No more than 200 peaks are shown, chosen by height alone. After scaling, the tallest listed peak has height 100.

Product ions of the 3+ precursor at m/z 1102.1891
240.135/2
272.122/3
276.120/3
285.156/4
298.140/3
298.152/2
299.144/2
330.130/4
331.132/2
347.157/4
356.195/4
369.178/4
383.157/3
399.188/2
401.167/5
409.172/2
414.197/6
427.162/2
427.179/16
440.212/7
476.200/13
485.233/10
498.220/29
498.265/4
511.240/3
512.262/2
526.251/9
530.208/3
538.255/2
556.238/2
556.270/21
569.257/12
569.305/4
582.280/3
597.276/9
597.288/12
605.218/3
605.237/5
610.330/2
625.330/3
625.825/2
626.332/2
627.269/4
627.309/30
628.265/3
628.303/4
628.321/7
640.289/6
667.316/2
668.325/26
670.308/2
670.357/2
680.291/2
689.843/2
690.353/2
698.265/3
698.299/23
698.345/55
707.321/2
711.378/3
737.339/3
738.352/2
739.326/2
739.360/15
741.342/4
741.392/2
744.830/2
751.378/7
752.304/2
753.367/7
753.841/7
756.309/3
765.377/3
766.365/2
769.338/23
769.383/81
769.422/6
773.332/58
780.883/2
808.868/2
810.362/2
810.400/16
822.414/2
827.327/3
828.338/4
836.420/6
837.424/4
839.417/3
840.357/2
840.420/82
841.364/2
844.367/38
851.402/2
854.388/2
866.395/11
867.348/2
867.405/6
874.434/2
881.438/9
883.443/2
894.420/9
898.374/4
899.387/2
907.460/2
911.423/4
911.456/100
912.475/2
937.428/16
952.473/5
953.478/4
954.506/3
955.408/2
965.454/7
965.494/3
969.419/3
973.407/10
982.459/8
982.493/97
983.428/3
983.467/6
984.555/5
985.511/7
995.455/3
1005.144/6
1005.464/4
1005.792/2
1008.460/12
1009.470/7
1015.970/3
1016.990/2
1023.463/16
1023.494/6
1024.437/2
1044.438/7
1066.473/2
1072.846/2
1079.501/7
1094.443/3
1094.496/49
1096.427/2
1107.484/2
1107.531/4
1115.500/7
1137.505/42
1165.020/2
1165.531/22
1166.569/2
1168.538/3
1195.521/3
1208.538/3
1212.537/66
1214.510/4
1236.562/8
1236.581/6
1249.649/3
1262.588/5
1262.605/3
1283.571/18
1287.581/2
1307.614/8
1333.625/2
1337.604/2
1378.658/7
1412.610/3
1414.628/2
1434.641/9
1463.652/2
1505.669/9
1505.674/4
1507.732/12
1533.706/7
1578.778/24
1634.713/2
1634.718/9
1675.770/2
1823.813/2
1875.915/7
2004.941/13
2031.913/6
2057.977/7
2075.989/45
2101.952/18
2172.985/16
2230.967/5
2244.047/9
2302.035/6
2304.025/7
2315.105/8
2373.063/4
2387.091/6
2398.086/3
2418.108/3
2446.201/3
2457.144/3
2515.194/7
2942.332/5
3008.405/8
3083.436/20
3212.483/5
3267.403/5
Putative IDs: {"AAAAEAAAAAAAAPAVEEAPAEEAPAAEAPAEEASEG as its M+1 isotope": "strong"}
Modified residues: none | Cleavages seen: 19 of 36 | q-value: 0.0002 | Protein: Small ribosomal subunit protein bS16 (rpsP, A0A290MNX7) | Species: Caulobacter vibrioides | Precursor neutral mass: 3303.545 Da (M+1 peak) | Order taken from the database: P14-V16, P20-E22, P25-A26, E28-A29, P30-G37
Peak identities:
285.156 → b4
414.197 → b5
485.233 → b6
556.270 → b7
627.309 → b8
698.345 → b9
769.383 → b10
840.420 → b11
911.456 → b12
982.493 → b13
1249.649 → b16
1507.732 → b18
1578.778 → b19
1875.915 → b22
2004.941 → b23
2075.989 → b24
2244.047 → b26
2315.105 → b27
2515.194 → b29
2304.025 → y24-H2O
538.255 → b7-H2O
751.378 → b10-H2O
822.414 → b11-H2O
2057.977 → b24-H2O
741.392 → a10
240.135 → internal AAP
272.122 → internal AAE
298.140 → internal EAP
330.130 → internal EEA
369.178 → internal EAPA
401.167 → internal AEEA
427.179 → internal EEAP
440.212 → internal PAAEA
498.220 → internal PAEEA
526.251 → internal PAVEE
597.288 → internal PAVEEA
331.132 → internal EEA isotope

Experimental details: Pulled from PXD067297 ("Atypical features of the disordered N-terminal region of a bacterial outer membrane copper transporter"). Organism: Caulobacter vibrioides NA1000. Conditions of this sample: strain: NA1000; medium: PYE. Enzyme used for proteolysis: trypsin. Which instrument? timsTOF Pro.